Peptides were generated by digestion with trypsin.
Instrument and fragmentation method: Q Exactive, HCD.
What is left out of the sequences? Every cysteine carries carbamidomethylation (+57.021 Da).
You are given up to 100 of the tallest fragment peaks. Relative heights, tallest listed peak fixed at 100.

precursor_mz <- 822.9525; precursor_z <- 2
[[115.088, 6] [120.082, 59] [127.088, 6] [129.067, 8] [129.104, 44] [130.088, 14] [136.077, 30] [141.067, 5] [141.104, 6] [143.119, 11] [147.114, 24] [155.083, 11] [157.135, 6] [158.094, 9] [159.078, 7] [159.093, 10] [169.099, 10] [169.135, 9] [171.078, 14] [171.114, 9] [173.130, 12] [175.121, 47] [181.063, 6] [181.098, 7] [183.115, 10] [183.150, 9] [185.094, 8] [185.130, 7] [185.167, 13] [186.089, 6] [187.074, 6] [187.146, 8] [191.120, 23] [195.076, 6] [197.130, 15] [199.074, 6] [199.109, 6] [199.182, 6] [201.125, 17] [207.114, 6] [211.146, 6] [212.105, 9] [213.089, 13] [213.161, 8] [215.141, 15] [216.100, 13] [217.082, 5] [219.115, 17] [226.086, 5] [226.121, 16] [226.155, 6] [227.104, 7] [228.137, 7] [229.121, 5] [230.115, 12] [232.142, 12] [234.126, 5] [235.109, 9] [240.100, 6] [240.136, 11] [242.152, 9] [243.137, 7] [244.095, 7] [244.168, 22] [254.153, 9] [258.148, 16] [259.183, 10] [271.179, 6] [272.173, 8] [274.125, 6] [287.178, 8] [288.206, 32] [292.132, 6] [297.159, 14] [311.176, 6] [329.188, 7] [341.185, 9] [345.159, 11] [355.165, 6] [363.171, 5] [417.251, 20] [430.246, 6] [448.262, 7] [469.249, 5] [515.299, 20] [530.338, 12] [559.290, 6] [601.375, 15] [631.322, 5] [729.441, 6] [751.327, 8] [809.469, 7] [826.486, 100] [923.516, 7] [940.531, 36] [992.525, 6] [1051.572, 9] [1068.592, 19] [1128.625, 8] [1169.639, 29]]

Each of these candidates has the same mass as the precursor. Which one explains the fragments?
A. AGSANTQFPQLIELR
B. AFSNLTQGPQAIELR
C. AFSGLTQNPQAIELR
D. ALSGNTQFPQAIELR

Choice C (AFSGLTQNPQAIELR). A count of matched b and y ions gives 6 for A, 7 for B, 11 for C and 8 for D.

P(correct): 99%
Annotated peaks: y7+ 826.486; F immonium 120.082; y1+ 175.121; y8+ 940.531; y2+ 288.206; y10+ 1169.639; a2+ 191.120; y3+ 417.251; y9+ 1068.592; b2+ 219.115; int SGL 258.148; y5+ 601.375; int PQA 297.159; y4+ 530.338; b4-H2O+ 345.159; int SGL-H2O 240.136; y9-NH3+ 1051.572; y1-NH3+ 158.094; b6-H2O+ 559.290; int FSG 292.132; y2-NH3+ 271.179; b4+ 363.171